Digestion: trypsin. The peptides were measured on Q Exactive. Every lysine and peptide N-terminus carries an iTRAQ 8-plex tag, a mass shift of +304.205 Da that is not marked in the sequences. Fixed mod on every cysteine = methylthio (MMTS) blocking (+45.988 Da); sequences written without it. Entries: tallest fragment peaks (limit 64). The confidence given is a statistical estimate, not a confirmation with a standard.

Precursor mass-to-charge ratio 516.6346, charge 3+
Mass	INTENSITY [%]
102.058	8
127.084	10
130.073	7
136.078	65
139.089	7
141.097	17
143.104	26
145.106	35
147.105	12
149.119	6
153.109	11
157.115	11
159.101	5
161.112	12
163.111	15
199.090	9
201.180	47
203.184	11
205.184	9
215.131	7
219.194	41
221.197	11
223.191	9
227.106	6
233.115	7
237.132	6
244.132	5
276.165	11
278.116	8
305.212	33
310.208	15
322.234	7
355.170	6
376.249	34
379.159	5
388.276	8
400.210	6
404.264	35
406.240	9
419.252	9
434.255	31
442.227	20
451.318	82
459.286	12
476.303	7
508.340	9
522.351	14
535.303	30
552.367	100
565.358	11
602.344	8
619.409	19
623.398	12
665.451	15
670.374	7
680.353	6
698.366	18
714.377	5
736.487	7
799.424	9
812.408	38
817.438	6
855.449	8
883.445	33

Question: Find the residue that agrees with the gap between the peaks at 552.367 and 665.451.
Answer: The separation is 113.084, consistent with leucine or isoleucine (L/I) at residue mass 113.084.

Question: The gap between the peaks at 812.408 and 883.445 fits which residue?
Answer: A residue mass of 71.037, that of alanine (A), matches the observed gap of 71.037.

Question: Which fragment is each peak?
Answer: 451.318 = y1; 552.367 = y2; 665.451 = y3; 736.487 = y4; 434.255 = b1; 535.303 = b2; 698.366 = b3; 812.408 = b4; 883.445 = b5; 680.353 = b3-H2O; 670.374 = a3; 855.449 = a5; 379.159 = int(TYN); 136.078 = imm Y; 305.212 = intact tag

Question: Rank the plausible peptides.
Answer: ETYNAITK
Confidence: 99%
Next best: nothing close